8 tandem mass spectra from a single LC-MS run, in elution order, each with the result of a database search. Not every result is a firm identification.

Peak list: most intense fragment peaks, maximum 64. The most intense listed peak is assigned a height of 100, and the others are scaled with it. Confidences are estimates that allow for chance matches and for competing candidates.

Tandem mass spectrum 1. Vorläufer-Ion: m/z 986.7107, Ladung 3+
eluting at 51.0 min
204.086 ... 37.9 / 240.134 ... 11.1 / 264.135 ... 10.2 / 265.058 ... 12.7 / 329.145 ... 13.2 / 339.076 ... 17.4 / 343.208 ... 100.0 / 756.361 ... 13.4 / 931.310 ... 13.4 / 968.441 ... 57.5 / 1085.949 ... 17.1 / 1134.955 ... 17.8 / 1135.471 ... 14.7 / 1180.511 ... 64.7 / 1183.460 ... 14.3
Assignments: 265.058 = int PS(+79.97) | 329.145 = b3 | 343.208 = y3 | 756.361 = y7 | 968.441 = y9 | 1085.949 = y21-H3PO4++ | 1180.511 = y11 | 1183.460 = y22++
First choice: AEQPS(+79.97)PPNS(+79.97)DSGQDAHPDPDSNPDPAR (confidence 0.45); AEQPS(+79.97)PPNSDS(+79.97)GQDAHPDPDSNPDPAR (confidence 0.45)
Localization is not certain.

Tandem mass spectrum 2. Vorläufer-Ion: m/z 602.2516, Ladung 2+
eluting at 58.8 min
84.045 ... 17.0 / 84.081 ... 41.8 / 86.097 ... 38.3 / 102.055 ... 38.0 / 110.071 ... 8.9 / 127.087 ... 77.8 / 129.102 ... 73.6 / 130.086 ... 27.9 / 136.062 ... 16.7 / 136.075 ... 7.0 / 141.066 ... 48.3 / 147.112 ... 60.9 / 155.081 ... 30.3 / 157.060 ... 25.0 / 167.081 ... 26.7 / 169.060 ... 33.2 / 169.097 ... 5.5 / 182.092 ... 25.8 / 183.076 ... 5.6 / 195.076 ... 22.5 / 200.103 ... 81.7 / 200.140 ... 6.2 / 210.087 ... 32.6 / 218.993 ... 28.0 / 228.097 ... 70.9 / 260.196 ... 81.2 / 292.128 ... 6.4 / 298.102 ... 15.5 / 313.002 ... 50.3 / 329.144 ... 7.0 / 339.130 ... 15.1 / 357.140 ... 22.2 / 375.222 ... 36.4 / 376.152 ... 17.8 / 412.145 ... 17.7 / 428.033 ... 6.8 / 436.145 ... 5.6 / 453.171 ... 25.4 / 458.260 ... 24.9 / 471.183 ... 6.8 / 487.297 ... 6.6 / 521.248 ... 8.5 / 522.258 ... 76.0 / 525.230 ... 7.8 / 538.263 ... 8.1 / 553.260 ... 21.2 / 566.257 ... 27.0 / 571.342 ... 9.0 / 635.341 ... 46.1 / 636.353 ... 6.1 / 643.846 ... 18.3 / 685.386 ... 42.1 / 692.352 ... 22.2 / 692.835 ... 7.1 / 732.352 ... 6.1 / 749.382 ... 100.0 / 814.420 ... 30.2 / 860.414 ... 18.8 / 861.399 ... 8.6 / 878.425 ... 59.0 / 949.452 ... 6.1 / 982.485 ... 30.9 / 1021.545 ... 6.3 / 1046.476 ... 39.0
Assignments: 84.045 = imm. E-H2O | 84.081 = imm. K-NH3 | 86.097 = imm. L/I | 102.055 = imm. E | 129.102 = y1-H2O | 130.086 = y1-NH3 | 147.112 = y1 | 157.060 = b2-H3PO4 | 228.097 = b3-H3PO4 | 260.196 = y2 | 357.140 = b4-H3PO4 | 375.222 = y3 | 376.152 = int IM(+15.99)D | 458.260 = y4-CH4SO | 471.183 = b5-H3PO4 | 522.258 = y4 | 553.260 = precursor-H3PO4++ | 571.342 = y5-CH4SO | 635.341 = y5 | 685.386 = y6-CH4SO | 732.352 = y6-NH3 | 749.382 = y6 | 860.414 = y7-H2O | 861.399 = y7-NH3 | 878.425 = y7
First choice: SS(+79.97)AENIM(+15.99)DLK (confidence 0.70); S(+79.97)SAENIM(+15.99)DLK (confidence 0.30)
Localization is not certain.

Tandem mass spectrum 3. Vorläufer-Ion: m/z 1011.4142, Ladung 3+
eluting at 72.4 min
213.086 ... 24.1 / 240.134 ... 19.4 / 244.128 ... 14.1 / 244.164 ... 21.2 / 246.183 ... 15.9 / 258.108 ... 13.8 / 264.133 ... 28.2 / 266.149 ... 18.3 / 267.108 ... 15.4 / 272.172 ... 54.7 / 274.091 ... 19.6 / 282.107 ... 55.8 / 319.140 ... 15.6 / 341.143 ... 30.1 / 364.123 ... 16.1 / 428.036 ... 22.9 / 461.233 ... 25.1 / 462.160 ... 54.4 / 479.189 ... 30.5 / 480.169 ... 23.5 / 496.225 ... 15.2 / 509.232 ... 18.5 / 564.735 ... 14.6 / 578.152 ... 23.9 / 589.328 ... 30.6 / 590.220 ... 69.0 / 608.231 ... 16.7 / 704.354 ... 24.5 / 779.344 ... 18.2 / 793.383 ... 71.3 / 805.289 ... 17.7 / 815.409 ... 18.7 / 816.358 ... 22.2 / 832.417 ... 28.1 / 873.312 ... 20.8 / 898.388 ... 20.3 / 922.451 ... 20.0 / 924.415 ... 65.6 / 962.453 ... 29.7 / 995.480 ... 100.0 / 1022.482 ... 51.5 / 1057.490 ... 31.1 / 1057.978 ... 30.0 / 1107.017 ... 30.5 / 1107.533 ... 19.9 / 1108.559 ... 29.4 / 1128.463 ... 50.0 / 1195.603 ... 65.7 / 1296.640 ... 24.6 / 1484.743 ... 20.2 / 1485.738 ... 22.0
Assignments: 341.143 = int PDQ | 461.233 = y4 | 578.152 = b5-NH3 | 589.328 = y5 | 704.354 = y6 | 805.289 = b7-NH3 | 832.417 = y7 | 924.415 = y16++ | 995.480 = y8 | 1022.482 = y18++ | 1108.559 = y9 | 1195.603 = y10 | 1296.640 = y11 | 1484.743 = y13 | 1485.738 = y13 iso1
First choice: QSS(+79.97)PDQVS(+79.97)PVSEM(+15.99)TSTSLYQDKQEGK (confidence 0.65); QS(+79.97)SPDQVS(+79.97)PVSEM(+15.99)TSTSLYQDKQEGK (confidence 0.20); QS(+79.97)S(+79.97)PDQVSPVSEM(+15.99)TSTSLYQDKQEGK (confidence 0.05)
Localization is not certain.

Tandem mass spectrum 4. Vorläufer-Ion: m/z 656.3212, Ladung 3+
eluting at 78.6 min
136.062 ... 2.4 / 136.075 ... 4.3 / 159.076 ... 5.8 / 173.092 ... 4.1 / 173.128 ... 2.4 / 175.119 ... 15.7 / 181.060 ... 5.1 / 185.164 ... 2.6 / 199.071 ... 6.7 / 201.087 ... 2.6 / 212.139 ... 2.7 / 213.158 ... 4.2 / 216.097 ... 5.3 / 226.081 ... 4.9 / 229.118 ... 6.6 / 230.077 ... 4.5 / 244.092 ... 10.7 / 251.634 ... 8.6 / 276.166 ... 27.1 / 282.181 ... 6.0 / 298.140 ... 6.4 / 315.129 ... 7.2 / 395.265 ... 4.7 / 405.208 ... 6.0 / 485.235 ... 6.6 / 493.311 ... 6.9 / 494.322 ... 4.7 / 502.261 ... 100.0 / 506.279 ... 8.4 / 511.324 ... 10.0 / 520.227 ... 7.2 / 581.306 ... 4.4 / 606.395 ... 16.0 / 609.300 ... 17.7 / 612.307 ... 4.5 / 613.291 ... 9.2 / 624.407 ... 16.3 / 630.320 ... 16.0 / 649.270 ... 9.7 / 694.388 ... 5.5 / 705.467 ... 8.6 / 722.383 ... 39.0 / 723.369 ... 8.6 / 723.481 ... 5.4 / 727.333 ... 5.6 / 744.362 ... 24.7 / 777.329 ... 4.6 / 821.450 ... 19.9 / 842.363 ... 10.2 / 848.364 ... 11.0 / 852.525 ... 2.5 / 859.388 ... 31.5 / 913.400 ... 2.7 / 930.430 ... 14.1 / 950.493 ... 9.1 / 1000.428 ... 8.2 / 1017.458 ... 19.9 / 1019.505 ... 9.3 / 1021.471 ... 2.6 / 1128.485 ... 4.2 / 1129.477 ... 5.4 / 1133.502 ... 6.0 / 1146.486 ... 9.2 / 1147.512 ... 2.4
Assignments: 159.076 = int SA | 175.119 = y1 | 185.164 = int LV-CO | 212.139 = b2-H2O | 213.158 = int LV | 229.118 = int VE | 230.077 = int DN | 251.634 = y4++ | 276.166 = y2 | 405.208 = y3 | 485.235 = y4-NH3 | 502.261 = y4 | 511.324 = b5-H3PO4 | 581.306 = a5 | 609.300 = b5 | 613.291 = y5-NH3 | 624.407 = b6-H3PO4 | 630.320 = y5 | 694.388 = a6 | 722.383 = b6 | 723.481 = b7-H3PO4 | 727.333 = y6-NH3 | 744.362 = y6 | 821.450 = b7 | 842.363 = y7-NH3 | 852.525 = b8-H3PO4 | 859.388 = y7 | 913.400 = y8-NH3 | 930.430 = y8 | 950.493 = b8 | 1000.428 = y9-NH3 | 1017.458 = y9 | 1128.485 = y10-H2O | 1129.477 = y10-NH3
First choice: KTS(+79.97)LVIVESADNQPETR (confidence 0.60); KT(+79.97)SLVIVESADNQPETR (confidence 0.35)
Localization is not certain.
Probably co-isolated: NEAIQAAHDAVAQEGQC(+57.02)R (3+), giving 244.092 = b2 | 315.129 = b3 | 520.227 = y4 | 649.270 = y5 | 777.329 = y6 | 848.364 = y7 | 1021.471 = b10 | 1133.502 = y10

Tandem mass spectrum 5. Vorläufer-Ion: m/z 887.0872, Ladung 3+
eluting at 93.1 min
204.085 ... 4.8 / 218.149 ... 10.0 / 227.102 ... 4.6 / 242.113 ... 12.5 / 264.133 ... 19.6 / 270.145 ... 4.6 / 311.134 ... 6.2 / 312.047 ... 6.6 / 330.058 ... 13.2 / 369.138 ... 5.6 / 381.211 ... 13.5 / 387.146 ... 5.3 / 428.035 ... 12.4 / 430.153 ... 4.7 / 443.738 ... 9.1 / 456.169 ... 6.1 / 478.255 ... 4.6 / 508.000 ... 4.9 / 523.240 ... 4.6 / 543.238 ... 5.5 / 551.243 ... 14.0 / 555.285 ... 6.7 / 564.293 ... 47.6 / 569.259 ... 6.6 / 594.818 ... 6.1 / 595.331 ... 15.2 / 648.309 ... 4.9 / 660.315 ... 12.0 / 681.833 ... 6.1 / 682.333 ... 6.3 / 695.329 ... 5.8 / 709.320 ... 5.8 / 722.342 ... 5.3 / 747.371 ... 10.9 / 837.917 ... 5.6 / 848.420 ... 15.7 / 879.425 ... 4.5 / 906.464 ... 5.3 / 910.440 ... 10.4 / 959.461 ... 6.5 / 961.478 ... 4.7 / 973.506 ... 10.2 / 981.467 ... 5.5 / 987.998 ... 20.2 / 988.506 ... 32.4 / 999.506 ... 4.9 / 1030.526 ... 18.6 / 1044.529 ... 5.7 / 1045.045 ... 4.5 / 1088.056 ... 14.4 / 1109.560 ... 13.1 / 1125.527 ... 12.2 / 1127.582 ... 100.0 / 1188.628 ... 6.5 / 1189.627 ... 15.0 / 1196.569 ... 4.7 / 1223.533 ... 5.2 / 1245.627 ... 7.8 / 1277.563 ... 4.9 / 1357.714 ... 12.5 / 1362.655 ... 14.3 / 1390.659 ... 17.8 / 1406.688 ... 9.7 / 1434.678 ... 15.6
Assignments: 218.149 = y2 | 242.113 = int PGS | 381.211 = y3 | 387.146 = b4-H3PO4 | 443.738 = y8++ | 478.255 = y9-H2O++ | 555.285 = y11-H2O++ | 564.293 = y11++ | 906.464 = y18++ | 973.506 = y9 | 987.998 = y19++ | 988.506 = y19++ iso1 | 1030.526 = y10 | 1088.056 = y21++ | 1109.560 = y11-H2O | 1127.582 = y11 | 1434.678 = b14-H3PO4
First choice: T(+79.97)SSESIYSRPGSSIPGSPGHTIYAK (confidence 0.35); TS(+79.97)SESIYSRPGSSIPGSPGHTIYAK (confidence 0.35); TSS(+79.97)ESIYSRPGSSIPGSPGHTIYAK (confidence 0.15)
Localization is not certain.

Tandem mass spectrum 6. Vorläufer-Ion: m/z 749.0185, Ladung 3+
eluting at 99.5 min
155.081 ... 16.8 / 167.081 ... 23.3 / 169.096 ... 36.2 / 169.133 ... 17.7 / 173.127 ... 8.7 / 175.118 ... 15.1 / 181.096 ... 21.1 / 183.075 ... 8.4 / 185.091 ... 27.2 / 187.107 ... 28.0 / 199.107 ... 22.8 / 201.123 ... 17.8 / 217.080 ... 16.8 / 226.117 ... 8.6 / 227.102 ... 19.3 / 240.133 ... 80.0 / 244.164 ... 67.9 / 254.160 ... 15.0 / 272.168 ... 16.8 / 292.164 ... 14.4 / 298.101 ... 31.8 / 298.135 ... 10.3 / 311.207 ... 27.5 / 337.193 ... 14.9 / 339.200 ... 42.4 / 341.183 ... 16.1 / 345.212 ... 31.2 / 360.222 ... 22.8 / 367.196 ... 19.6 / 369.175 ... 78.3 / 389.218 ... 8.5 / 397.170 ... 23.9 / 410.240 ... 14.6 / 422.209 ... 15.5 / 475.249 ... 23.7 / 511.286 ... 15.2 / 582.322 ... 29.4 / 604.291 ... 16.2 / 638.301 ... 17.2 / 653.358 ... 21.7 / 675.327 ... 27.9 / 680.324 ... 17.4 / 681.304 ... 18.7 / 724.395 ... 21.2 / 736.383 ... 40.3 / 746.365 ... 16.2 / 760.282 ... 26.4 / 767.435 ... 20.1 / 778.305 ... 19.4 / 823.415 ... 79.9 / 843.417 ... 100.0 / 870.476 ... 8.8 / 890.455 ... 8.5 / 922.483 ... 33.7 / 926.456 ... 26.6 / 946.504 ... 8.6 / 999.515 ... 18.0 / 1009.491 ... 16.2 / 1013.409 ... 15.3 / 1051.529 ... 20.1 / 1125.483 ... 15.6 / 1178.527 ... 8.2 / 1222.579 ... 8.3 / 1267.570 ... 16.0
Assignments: 155.081 = a2 | 183.075 = b2 | 201.123 = y2-NH3 | 240.133 = int PAA | 298.101 = b3 | 339.200 = int VPAA | 360.222 = y4 | 369.175 = a4 | 397.170 = b4 | 422.209 = y9++ | 475.249 = y5 | 511.286 = int PAAVTA | 604.291 = y6 | 675.327 = y7 | 746.365 = y8 | 843.417 = y9 | 926.456 = y10-H3PO4 | 1125.483 = y11
First choice: (-17.03)-QADVPAAVTAAAATT(+79.97)PAAEDAAAK (confidence 0.85); (-17.03)-QADVPAAVTAAAAT(+79.97)TPAAEDAAAK (confidence 0.10)
Localization is not certain.

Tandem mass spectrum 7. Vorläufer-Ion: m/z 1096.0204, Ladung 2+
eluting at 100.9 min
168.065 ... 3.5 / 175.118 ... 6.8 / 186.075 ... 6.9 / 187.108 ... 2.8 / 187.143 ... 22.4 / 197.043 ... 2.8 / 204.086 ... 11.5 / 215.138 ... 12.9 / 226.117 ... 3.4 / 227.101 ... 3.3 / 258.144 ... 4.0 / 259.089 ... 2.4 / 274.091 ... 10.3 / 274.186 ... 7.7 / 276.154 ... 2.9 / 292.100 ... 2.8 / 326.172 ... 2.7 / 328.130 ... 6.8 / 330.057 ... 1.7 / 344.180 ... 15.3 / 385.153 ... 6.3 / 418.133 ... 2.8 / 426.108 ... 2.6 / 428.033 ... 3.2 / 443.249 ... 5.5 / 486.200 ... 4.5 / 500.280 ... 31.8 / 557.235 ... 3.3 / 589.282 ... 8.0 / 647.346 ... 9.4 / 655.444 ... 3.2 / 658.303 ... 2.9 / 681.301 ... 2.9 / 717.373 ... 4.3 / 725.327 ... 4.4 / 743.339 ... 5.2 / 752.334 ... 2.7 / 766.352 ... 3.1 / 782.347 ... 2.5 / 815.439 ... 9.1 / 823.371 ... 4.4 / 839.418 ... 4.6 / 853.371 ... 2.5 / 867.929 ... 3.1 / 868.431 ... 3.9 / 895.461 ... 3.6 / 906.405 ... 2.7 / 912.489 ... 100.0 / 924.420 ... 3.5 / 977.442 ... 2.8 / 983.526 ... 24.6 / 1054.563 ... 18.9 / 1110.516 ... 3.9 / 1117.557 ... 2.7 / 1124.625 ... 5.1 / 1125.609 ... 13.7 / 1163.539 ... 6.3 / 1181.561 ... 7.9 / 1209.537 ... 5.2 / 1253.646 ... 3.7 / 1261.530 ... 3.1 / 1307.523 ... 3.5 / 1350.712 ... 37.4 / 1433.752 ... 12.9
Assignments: 175.118 = y1 | 187.108 = b2 | 226.117 = int PQ | 227.101 = int PE | 258.144 = b3 | 274.186 = y2 | 326.172 = int PEV | 426.108 = int PM(+15.99)T(+79.97) | 500.280 = y4 | 647.346 = y5 | 717.373 = y14-H3PO4++ | 743.339 = b8-H3PO4 | 815.439 = y7 | 839.418 = y16-H3PO4++ | 867.929 = y17-H3PO4++ | 868.431 = y17-H3PO4++ iso1 | 895.461 = y8-NH3 | 912.489 = y8 | 983.526 = y9 | 1054.563 = y10 | 1110.516 = b12-H3PO4 | 1125.609 = y11 | 1181.561 = b13-H3PO4 | 1253.646 = y12 | 1261.530 = b13-H2O | 1350.712 = y13 | 1433.752 = y14-H3PO4
First choice: SVATGPM(+15.99)T(+79.97)PQAAAPPAFPEVR (confidence 0.99)

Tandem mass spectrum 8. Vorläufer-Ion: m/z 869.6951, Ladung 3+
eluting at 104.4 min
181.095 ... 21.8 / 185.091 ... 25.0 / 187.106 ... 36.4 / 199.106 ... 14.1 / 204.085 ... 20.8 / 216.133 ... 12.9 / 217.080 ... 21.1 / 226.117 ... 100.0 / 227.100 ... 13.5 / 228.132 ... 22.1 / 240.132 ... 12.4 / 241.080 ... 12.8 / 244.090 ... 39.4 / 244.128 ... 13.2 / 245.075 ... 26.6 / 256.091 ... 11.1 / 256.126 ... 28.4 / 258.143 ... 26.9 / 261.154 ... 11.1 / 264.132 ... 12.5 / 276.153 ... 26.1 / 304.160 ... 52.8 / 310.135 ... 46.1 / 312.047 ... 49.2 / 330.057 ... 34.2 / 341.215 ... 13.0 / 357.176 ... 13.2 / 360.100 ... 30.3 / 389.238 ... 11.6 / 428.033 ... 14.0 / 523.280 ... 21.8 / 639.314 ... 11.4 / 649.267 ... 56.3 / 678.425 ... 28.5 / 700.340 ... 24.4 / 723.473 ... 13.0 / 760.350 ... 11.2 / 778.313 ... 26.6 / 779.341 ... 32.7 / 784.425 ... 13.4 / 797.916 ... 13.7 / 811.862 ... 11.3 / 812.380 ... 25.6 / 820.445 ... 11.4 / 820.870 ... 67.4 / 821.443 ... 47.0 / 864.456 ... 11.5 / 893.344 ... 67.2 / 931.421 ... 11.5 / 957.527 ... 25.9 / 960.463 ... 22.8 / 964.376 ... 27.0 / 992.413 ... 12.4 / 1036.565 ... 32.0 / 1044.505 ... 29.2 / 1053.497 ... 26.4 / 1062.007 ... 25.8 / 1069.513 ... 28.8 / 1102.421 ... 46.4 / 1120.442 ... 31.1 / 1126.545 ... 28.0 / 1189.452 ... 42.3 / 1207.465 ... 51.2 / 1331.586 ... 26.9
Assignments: 216.133 = a3 | 226.117 = b3-H2O | 244.128 = b3 | 304.160 = y2 | 357.176 = int IDQ | 649.267 = y5 | 700.340 = b7-H2O | 778.313 = y6 | 893.344 = y7 | 960.463 = b9 | 964.376 = y8 | 1120.442 = y10-H3PO4 | 1207.465 = y11-H3PO4
First choice: GSVQFAQEIDQVSS(+79.97)SADETEDER (confidence 0.45); GSVQFAQEIDQVSSS(+79.97)ADETEDER (confidence 0.30); GSVQFAQEIDQVS(+79.97)SSADETEDER (confidence 0.10)
Localization is not certain.

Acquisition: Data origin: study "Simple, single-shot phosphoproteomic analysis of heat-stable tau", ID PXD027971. Species in the dataset: Macaca mulatta and Rattus norvegicus. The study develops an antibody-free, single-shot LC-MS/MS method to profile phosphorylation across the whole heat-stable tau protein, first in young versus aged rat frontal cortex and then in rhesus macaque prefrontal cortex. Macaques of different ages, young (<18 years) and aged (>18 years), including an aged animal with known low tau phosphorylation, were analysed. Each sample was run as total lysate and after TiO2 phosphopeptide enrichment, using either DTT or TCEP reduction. Sample conditions: material: dorsolateral prefrontal cortex; time: 28.6 years of age; age group: aged; extract: heat-stable fraction, TiO2 phosphopeptide enrichment. Proteolysis was carried out with trypsin. Acquired on Q Exactive.